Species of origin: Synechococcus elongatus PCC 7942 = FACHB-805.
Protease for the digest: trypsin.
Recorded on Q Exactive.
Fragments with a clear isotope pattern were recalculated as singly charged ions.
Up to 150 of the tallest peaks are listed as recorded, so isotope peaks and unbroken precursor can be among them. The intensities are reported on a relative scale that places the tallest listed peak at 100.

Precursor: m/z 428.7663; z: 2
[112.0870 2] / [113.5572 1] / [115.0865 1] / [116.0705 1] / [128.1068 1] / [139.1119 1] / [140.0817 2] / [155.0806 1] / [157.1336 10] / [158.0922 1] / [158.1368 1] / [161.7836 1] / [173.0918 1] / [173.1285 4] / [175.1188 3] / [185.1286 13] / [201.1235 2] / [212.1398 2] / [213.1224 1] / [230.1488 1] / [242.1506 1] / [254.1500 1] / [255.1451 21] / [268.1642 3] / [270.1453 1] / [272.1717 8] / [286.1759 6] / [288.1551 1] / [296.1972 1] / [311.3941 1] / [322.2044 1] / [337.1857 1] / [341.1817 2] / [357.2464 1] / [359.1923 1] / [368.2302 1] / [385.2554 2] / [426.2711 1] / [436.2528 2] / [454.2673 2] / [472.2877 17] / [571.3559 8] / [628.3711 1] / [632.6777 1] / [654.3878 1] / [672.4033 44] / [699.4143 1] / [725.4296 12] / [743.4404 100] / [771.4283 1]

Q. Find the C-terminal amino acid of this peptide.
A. Arginine [R].

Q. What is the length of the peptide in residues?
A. Peptide length = 8 residues.

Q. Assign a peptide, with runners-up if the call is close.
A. LATSPVLR, fairly confident; else LATSVPLR, doubtful
The peaks leave doubt about the order of one residue pair.

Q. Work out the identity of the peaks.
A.
imm(R-NH3)	112.0870
int. AT-H2O	155.0806
a2	157.1336
y1-NH3	158.0922
a2 iso1	158.1368
int. AT	173.0918
y1	175.1188
b2	185.1286
b3-H2O	268.1642
b3	286.1759
y5	571.3559
y6-H2O	654.3878
y6	672.4033
y7-H2O	725.4296
y7	743.4404

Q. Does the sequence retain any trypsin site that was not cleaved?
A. Count: 0.

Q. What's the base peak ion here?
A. m/z 743.4404 is identified as y7, representing the last 7 residues (ATSPVLR), charge 1+.